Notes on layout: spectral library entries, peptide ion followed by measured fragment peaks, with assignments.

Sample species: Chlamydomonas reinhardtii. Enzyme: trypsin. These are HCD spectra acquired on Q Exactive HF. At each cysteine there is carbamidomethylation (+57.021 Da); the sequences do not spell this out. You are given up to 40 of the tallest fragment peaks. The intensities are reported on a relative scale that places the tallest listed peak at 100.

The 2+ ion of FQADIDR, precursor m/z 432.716
  110.072 11
  120.081 100 = F immonium
  129.102 18
  130.086 8
  136.076 57
  147.101 7
  147.113 12
  155.082 7
  165.102 23
  175.119 40 = y1
  185.165 36
  213.159 14
  217.097 6
  234.124 12
  235.144 22
  256.127 7
  276.134 6 = b2
  303.178 9
  327.189 5
  341.218 29
  346.974 6
  350.174 6 = y6-18^2
  355.172 5
  355.215 19
  363.025 8
  403.231 14 = y3
  425.263 8
  440.237 7
  511.273 6
  518.260 7 = y4
  554.305 11
  562.300 6
  589.297 25 = y5
  602.361 20
  612.366 8
  653.372 32
  700.328 7 = y6-17
  709.332 8
  765.426 7
  766.431 8
Assignment confidence: fairly high, 95%

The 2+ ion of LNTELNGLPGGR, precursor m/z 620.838
  110.071 10
  117.103 17
  120.081 12
  129.102 25
  131.070 15
  147.102 100
  147.113 10
  169.098 16
  175.119 31 = y1
  183.066 9
  183.113 17
  200.140 14 = a2
  211.108 22 = b2-17
  213.087 14 = int(TE-18)
  214.118 10
  216.098 11 = int(NT)
  228.134 63 = b2
  231.098 14 = int(TE)
  233.131 22
  288.202 10
  308.172 10
  311.170 12 = b3-18
  357.177 14 = int(ELN)
  369.187 24 = y4-17
  386.214 79 = y4
  556.319 34 = y6
  588.312 15
  631.317 10
  638.326 12
  670.362 51 = y7
  744.405 16
  783.445 43 = y8
  785.390 18
  798.449 18
  815.436 12
  875.468 10
  884.456 10
  912.492 16 = y9
  1013.526 52 = y10
  1023.593 19
Assignment confidence: high, 99%